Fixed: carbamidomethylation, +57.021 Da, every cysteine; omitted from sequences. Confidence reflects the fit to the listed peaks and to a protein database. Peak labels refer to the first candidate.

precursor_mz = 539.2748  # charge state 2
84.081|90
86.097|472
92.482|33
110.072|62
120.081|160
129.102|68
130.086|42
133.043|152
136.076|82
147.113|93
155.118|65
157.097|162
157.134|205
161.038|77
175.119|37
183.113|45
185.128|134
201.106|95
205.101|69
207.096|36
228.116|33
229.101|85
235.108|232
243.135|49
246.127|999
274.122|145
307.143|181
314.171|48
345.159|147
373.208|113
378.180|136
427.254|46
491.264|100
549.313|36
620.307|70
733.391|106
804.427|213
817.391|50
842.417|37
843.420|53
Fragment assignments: y1 +K = 147.113; y2 +C = 307.143; y3 +A = 378.180; y4 +L = 491.264; y5 +E = 620.307; y6 +L = 733.391; y7 +A = 804.427; b2 +CI = 274.122; b3 +A = 345.159; y1-H2O = 129.102; y1-NH3 = 130.086; a1 = 133.043; a2 = 246.127; int(IA-CO) = 157.134; int(IA) = 185.128; int(LE) = 243.135; int(ALE) = 314.171; int(IALE) = 427.254; immonium K-NH3 = 84.081; immonium L/I = 86.097
Putative peptide: CIALELACK (very high, 99%)
Elemental formula: C45H80N12O14S2
Precursor mass error: -0.7 ppm
Intensity explained: 69%
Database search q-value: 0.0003
Protein: Ketoreductase domain-containing protein (zgc:101858, A0A8C4EW18)
Measured neutral mass: 1076.535 Da

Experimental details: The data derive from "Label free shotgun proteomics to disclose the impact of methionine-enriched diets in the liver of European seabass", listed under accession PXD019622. Organism: Dicentrarchus labrax. Sample conditions: material: liver; time: 85 days of feeding. Proteolytic enzyme: trypsin. Recorded on Q Exactive.